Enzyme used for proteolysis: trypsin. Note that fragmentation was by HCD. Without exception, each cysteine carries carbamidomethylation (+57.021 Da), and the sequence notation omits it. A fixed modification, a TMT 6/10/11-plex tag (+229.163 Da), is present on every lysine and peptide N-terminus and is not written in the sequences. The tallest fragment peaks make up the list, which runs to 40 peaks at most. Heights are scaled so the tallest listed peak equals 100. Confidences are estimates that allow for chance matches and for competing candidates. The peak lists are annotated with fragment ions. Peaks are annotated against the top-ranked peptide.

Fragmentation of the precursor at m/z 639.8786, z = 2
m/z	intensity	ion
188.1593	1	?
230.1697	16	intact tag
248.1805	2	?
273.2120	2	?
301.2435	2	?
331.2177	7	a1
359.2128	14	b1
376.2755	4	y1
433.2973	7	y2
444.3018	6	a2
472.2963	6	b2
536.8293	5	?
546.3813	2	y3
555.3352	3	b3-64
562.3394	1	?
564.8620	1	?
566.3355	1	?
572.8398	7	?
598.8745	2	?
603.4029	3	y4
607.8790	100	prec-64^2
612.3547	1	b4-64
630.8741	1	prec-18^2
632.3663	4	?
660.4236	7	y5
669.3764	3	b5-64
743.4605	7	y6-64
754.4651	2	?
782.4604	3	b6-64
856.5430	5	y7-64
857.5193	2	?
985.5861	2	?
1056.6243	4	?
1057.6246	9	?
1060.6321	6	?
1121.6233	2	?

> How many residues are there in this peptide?
Peptide length = 8 residues.

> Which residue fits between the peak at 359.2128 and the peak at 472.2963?
A residue mass of 113.0841, that of leucine or isoleucine (L/I), matches the observed gap of 113.0835.

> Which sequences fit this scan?
ELM(ox)GGIGK, confident

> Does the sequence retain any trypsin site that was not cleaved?
No, none.

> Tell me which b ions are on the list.
b1 and b2.

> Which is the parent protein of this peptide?
Reactive oxygen species modulator 1 (ROMO1, P60602, Homo sapiens), residues 51 to 58.